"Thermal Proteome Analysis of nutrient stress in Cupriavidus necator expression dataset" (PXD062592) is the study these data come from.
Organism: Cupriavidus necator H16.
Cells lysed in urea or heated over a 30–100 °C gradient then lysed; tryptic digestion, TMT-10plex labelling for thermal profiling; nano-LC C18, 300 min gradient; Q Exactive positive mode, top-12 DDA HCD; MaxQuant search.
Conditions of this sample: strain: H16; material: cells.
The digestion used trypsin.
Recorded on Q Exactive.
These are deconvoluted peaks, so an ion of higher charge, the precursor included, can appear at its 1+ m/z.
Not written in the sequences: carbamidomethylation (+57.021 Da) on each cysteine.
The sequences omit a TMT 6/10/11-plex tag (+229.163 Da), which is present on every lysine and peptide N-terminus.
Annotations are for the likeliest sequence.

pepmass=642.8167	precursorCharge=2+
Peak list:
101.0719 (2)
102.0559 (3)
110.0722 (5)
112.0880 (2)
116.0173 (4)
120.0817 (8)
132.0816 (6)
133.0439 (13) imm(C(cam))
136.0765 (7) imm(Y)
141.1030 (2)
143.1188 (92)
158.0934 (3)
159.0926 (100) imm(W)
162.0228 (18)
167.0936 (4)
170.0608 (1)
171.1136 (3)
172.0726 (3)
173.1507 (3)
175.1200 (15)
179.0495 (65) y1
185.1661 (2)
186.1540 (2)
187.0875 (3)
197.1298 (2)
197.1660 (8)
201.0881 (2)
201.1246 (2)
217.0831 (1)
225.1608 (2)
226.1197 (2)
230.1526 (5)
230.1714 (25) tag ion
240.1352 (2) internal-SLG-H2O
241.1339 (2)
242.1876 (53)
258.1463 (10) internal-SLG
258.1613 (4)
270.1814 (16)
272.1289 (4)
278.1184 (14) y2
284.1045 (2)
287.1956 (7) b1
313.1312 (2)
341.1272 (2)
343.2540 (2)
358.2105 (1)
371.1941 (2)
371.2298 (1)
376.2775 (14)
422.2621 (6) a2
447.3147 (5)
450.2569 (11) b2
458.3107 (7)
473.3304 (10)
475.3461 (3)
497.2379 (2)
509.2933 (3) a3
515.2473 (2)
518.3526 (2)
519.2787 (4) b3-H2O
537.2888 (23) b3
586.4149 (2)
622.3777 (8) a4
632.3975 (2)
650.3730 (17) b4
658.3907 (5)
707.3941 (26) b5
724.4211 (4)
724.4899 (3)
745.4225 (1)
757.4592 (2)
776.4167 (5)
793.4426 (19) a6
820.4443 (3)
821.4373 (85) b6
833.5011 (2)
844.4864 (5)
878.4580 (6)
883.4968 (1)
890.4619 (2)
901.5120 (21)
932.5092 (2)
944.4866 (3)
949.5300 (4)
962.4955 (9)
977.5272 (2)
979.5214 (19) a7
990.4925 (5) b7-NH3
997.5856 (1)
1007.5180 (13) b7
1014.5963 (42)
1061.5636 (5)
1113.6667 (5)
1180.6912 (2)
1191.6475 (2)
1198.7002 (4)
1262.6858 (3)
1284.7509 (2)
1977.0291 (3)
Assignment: GYSLGNWVC [almost certain, 99%]
Modifications: only the fixed ones; Molecular formula: C55[13C]4H86N13[15N]O16S; Calculated monoisotopic mass: 1283.6171 Da; Error: +1.3 ppm; Matched intensity: 49%; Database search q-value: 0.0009; Observed mass: 1283.619 Da; Order not fixed by the main ion series: none